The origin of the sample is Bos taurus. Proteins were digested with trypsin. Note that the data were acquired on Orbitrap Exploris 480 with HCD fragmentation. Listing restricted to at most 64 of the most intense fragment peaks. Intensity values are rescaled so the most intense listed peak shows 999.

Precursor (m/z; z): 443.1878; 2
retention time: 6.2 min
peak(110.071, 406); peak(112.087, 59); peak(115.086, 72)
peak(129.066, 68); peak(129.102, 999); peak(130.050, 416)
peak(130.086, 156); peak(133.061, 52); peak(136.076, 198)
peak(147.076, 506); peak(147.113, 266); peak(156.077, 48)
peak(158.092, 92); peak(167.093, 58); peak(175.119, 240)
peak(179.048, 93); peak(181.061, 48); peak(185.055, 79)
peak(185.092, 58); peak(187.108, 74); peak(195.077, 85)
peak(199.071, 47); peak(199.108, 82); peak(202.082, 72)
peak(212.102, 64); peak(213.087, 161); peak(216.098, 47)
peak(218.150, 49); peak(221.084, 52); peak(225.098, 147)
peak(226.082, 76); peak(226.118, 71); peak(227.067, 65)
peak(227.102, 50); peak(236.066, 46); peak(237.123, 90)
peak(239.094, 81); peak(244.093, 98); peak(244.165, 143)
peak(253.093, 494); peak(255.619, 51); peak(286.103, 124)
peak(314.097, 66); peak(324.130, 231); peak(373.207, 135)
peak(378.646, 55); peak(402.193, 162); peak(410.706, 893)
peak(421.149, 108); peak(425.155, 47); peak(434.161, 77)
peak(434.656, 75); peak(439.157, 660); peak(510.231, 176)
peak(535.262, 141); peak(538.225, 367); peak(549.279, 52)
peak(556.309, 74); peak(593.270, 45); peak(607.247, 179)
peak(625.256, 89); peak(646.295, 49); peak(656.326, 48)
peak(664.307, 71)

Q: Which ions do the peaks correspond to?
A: [(147.076, "y_1"), (253.093, "b_2"), (324.130, "b_3"), (439.157, "b_4"), (538.225, "b_5"), (625.256, "b_6"), (129.066, "y_1-H2O"), (130.050, "y_1-NH3"), (244.093, "y_2-NH3"), (421.149, "b_4-H2O"), (607.247, "b_6-H2O"), (225.098, "a_2"), (510.231, "a_5"), (110.071, "imm(H)")]

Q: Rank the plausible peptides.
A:
  DHADVSNQ: confident, 99%

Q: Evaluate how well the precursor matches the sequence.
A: Calc. m/z 443.1885, error -1.6 ppm.